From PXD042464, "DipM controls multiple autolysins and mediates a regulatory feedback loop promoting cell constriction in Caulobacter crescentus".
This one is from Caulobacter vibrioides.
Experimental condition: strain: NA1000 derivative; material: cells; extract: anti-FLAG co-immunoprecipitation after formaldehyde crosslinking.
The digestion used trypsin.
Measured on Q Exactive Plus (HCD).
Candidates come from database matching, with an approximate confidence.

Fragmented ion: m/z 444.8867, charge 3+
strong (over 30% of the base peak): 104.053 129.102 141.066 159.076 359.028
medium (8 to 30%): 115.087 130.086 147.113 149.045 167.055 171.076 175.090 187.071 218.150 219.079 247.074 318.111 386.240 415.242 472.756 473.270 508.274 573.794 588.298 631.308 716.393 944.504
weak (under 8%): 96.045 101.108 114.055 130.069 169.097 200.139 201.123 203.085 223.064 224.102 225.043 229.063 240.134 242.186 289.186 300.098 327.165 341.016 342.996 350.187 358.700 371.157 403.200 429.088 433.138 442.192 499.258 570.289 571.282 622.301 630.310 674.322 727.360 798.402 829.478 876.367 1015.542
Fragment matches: y1 147.113; y2 218.150; y3 289.186; y4 386.240; y5 473.270; y6 588.298; y7 716.393; y7 2+ 358.700; y8 829.478; y8 2+ 415.242; y9 944.504; y9 2+ 472.756; y10 1015.542; y10 2+ 508.274; y11 2+ 573.794; y12 2+ 631.308; b2 187.071; b3 318.111; y1-H2O 129.102; y1-NH3 130.086; y2-H2O 200.139; y2-NH3 201.123; y6-H2O 570.289; y7-NH3 2+ 350.187; y12-H2O 2+ 622.301; b3-H2O 300.098; a2 159.076; internal PA 169.097; internal MA-CO 175.090; internal MA 203.085; internal DM-CO 219.079; internal PAA 240.134; internal LK 242.186; internal DM 247.074; internal SPAA 327.165; internal DSPA 371.157; internal DMAD 433.138; immonium K 101.108; immonium M 104.053
Plausible peptides:
1) ADMADLKDSPAAK, probability 99%
Chemical formula: C55H93N15O21S; Calculated mass: 1331.6391 Da; Neutral mass: 1331.638 Da; Order taken from the database: none